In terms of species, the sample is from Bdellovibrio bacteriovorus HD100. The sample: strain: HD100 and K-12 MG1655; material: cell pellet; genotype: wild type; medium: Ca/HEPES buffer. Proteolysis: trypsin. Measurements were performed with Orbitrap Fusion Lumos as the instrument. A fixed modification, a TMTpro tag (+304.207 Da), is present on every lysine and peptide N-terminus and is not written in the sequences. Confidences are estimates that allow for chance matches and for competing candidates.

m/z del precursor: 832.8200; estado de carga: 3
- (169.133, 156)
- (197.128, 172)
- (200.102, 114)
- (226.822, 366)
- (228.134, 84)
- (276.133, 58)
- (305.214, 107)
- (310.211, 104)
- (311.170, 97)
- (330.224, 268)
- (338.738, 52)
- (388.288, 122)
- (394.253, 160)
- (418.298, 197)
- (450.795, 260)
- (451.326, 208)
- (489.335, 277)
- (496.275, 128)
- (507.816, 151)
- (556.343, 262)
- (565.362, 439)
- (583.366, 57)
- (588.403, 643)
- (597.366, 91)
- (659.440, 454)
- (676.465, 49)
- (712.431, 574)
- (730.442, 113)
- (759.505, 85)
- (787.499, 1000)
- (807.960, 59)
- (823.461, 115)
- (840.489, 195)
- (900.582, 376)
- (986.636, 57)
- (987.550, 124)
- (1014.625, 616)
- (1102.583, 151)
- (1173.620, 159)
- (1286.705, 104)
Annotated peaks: PV-CO internal (169.13), PV internal (197.13), AQ internal (200.10), IN internal (228.13), FQ internal (276.13), whole tag (305.21), PVL internal (310.21), NPV internal (311.17), b1 (418.30), b2 (489.34), PVLAD internal (496.28), y2 (565.36), b3 (588.40), b4 (659.44), y3 (712.43), a5 (759.51), b5 (787.50), y4-NH3 (823.46), y4 (840.49), b6 (900.58), a7 (986.64), y5 (987.55), b7 (1014.63), y6 (1102.58), y7 (1173.62), y8 (1286.71)
Assignment: IAVAQINPVLADFQFNK - 0.99
PTMs: only the fixed ones | Intensity explained: 75% | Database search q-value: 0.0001 | Protein: Glutamine-dependent NAD(+) synthetase (nadE, Q6MGT5) | Organism: Bdellovibrio bacteriovorus | Precursor neutral mass: 2495.438 Da | Stretches of unproven order: P8-V9, N16-K17